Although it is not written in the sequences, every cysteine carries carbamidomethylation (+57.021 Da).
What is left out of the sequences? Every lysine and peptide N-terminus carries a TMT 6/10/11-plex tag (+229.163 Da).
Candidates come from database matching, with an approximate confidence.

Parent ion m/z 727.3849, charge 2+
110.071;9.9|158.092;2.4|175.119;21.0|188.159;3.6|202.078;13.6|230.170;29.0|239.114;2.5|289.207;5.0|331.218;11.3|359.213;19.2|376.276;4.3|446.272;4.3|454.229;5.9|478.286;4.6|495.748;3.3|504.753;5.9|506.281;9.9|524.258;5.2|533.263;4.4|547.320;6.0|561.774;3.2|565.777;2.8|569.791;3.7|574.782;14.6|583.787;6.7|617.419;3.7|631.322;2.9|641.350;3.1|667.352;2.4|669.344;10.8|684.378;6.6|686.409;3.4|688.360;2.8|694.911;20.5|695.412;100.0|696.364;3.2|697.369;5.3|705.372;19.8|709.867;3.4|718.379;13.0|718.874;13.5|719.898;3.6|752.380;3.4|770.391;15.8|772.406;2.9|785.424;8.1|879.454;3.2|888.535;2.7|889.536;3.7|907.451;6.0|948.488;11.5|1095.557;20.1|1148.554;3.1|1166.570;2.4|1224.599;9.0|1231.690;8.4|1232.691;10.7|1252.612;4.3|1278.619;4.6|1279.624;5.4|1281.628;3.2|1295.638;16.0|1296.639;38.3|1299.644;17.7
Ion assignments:
110.07  immonium H
158.09  y1-NH3
175.12  y1
230.17  tag ion
239.11  TH internal
331.22  a1
359.21  b1
446.27  y4
454.23  b5(2+)
478.29  a2
495.75  b6-H2O(2+)
504.75  b6(2+)
506.28  b2
524.26  b7-H2O(2+)
533.26  b7(2+)
547.32  y5
574.78  b8-H2O(2+)
583.79  b8(2+)
631.32  b9-H2O(2+)
641.35  a3
667.35  y6-NH3
669.34  b3
684.38  y6
718.38  precursor-H2O(2+)
718.87  precursor-NH3(2+)
752.38  b4-H2O
770.39  b4
785.42  y7
879.45  a5
907.45  b5
948.49  y8
1095.56  y9
1148.55  b8-H2O
1166.57  b8
Peptide: EFYTHTGTLR
Confidence: almost certain
Modified residues: only the fixed ones
Theoretical neutral mass: 1452.7564 Da
Precursor neutral mass: 1452.755 Da
Order not shown by the fragments: none

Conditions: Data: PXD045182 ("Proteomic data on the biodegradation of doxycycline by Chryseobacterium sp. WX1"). Organism(s): Chryseobacterium sp. P567. Sample conditions: strain: WX1; material: cells; time: 24 h; medium: doxycycline degradation medium. Enzyme: trypsin. The instrument in this experiment was Orbitrap Exploris 480; ions were fragmented by HCD.